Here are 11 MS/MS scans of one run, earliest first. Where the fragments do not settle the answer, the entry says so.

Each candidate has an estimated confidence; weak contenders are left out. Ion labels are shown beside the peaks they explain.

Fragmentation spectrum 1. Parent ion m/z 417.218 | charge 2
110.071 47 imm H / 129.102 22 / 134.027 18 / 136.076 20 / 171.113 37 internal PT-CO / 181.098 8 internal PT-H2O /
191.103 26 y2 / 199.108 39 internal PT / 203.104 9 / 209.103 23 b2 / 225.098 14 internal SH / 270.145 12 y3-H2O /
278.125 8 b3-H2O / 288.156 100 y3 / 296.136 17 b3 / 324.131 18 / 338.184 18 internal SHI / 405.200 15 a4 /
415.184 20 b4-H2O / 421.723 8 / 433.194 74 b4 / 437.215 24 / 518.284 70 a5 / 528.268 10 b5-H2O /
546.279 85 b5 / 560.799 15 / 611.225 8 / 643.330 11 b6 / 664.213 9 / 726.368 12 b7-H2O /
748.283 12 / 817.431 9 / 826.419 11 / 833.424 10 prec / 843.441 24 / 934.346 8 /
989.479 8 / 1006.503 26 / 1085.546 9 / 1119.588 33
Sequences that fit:
* HASHIPTA, probability 90%
Calculated monoisotopic mass: 832.4192 Da; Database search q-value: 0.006; Species: Homo sapiens

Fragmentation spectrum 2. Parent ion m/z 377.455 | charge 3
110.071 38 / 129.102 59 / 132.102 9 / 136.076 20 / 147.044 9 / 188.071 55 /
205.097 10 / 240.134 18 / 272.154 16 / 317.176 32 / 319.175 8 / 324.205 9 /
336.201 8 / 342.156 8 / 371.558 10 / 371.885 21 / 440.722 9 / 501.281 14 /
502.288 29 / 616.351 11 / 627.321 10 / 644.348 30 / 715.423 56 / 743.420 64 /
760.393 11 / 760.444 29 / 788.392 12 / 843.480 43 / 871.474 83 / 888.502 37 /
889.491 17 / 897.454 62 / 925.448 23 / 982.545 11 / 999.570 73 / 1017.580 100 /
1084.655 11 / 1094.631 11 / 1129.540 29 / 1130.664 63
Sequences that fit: none found

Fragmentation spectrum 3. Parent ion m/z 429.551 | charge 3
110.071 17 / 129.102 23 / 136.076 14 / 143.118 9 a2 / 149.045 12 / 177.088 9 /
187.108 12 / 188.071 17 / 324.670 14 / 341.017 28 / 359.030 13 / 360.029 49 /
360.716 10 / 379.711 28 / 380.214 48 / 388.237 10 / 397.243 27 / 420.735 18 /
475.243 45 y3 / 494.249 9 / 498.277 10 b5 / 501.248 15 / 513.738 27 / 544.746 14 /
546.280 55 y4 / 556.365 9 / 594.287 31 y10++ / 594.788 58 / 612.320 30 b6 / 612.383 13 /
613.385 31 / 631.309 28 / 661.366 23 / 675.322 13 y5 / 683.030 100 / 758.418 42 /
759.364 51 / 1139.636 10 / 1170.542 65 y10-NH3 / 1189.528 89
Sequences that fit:
* VARNGNEANRW, probability 99%
Calculated monoisotopic mass: 1285.6276 Da; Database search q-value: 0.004; Species: Homo sapiens

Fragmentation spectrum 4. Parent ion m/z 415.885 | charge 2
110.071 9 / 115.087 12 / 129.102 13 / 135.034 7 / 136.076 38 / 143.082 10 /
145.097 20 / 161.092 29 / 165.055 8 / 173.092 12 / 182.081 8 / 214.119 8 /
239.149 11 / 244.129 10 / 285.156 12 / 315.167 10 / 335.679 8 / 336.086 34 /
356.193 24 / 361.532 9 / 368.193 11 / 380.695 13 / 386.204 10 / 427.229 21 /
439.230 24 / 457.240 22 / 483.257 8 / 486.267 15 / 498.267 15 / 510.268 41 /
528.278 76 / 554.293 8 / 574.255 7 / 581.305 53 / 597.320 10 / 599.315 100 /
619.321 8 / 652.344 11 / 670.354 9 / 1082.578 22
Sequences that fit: no reliable match

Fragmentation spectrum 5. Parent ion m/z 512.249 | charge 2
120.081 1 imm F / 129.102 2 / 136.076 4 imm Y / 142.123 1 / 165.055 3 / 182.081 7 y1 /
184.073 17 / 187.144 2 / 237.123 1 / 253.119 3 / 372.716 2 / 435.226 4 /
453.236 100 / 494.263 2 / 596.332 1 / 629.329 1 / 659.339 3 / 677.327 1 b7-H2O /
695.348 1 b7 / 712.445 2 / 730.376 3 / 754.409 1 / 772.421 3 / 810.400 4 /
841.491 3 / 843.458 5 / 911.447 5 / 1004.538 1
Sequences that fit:
* KSGAHVDFY, probability 70%
Probable co-eluting peptide: ITDKNSLAY, charge 2, m/z 512.77; its peaks: 253.119 y2; 453.236 y4; 659.339 b6; 772.421 b7; 810.400 y7; 843.458 b8; 911.447 y8

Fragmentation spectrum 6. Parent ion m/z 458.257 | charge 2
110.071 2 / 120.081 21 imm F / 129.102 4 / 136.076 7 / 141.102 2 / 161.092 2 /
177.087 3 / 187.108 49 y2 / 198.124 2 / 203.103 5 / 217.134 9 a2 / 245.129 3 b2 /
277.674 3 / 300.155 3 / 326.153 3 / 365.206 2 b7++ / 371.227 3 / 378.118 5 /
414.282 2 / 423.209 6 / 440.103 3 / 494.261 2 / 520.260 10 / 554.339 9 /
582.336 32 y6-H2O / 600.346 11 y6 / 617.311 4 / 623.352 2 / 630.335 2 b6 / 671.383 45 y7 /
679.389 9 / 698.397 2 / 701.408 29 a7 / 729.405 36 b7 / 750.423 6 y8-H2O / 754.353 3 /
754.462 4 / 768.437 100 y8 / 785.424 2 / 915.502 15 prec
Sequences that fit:
* FPATRGVPA, probability 95%
Calculated monoisotopic mass: 914.4974 Da; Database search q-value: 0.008; Species: Homo sapiens

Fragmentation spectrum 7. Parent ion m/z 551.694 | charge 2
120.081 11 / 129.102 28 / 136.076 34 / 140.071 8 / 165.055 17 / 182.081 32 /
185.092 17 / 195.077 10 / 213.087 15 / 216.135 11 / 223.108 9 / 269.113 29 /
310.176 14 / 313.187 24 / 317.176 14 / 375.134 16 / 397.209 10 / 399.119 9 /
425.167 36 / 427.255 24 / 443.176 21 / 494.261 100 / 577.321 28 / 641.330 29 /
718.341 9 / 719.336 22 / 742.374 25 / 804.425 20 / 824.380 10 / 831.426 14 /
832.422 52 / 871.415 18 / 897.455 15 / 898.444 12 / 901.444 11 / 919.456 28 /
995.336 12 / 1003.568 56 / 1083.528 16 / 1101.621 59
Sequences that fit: not identified

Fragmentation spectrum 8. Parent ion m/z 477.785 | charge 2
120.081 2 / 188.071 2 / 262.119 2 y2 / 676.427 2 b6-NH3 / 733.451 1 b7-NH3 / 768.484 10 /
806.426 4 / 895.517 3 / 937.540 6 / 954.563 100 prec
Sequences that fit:
* RIRPAVGW, probability 60%

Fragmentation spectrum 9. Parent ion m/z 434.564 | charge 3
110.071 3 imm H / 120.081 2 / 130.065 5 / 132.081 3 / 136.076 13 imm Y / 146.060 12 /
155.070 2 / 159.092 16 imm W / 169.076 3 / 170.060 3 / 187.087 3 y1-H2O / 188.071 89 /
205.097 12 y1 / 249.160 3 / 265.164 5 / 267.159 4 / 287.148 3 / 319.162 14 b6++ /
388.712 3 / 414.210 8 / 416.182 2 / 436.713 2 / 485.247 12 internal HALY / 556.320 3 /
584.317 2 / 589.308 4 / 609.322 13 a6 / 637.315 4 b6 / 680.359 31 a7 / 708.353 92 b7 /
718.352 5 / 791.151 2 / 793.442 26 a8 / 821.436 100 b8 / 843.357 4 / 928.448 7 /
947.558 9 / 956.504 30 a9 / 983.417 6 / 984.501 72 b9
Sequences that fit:
* GSARQHALYIW, probability 95%
Calculated monoisotopic mass: 1300.6677 Da; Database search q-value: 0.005; Species: Homo sapiens

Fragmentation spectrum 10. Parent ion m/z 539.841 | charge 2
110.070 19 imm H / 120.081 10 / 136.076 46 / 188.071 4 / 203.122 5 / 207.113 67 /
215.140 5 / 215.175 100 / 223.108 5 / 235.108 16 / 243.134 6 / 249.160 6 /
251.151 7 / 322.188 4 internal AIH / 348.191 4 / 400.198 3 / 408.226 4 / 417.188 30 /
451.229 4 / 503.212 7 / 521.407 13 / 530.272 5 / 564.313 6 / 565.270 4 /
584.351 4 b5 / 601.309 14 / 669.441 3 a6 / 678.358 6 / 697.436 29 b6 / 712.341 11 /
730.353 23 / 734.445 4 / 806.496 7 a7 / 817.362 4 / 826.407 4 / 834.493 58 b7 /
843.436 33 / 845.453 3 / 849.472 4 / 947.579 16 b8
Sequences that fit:
* RKDLAIHIL, probability 20%
* KRTPITHIL, probability 10%
* QRSVILHLL, probability 5%
Probable co-eluting peptide: AYLEAIHNF, charge 2, m/z 539.27; its peaks: 235.108 b2; 348.191 b3; 417.188 y3; 530.272 y4; 601.309 y5; 730.353 y6; 843.436 y7

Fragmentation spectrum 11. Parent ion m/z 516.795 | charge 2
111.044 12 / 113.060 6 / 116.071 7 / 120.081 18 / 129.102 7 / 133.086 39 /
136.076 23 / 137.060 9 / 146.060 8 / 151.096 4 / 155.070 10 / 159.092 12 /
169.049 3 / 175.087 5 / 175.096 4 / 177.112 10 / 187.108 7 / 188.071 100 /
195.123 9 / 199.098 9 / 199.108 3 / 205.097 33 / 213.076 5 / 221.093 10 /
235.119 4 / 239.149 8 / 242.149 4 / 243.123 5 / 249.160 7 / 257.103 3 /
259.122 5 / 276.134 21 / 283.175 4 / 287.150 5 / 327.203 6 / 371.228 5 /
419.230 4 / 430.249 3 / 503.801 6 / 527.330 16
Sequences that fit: no reliable match

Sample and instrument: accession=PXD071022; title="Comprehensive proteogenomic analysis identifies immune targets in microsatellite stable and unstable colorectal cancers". Organism(s): Homo sapiens. Sample conditions: material: primary tumor tissue (colon); clinical group: colorectal adenocarcinoma; extract: HLA class I peptides (W6/32 immunoprecipitation). The peptides under study were measured in the absence of a protease digestion step. Acquired on Orbitrap Ascend.